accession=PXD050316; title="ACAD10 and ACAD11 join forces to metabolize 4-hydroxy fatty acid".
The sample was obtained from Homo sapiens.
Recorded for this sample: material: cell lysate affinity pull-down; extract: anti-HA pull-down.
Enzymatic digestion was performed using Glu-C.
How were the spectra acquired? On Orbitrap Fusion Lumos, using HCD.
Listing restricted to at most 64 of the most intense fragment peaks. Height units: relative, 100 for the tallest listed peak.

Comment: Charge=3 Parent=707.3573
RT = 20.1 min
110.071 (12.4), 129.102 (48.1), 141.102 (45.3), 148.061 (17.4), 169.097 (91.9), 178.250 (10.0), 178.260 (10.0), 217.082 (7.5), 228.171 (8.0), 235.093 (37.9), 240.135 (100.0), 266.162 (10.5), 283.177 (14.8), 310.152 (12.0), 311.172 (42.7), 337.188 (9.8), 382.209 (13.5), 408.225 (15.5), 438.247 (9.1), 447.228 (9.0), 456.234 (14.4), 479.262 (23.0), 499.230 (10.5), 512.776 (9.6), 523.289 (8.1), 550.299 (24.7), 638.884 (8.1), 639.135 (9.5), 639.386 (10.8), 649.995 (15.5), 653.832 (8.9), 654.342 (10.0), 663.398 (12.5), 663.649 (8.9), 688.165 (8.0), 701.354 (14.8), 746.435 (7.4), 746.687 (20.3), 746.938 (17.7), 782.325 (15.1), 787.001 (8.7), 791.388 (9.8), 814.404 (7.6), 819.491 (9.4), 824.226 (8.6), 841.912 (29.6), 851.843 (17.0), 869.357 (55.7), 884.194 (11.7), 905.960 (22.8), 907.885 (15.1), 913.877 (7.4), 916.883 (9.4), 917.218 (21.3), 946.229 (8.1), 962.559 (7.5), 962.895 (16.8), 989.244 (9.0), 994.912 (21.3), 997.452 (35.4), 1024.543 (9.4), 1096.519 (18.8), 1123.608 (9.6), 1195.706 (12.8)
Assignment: ATHKTSTSPIVKSFNRNEC (very high)
Molecular formula: C89H146N28O30S
Calculated monoisotopic mass: 2119.0480 Da
Precursor error: +1.0 ppm
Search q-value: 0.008
Order taken from the database: A1-T2, S6-S8, F14-C19
Peak identities: 110.07 [Imm-H] | 310.15 [b3] | 438.25 [b4] | 447.23 [b9-H2O++] | 456.23 [b9++] | 499.23 [y8++] | 512.78 [b10++] | 650.00 [y17+++] | 653.83 [y11++] | 701.35 [precursor-H2O+++] | 782.33 [y6] | 791.39 [y14++] | 814.40 [b8] | 841.91 [y15++] | 869.36 [y7] | 905.96 [y16++] | 997.45 [y8] | 1024.54 [b10] | 1096.52 [y9] | 1123.61 [b11]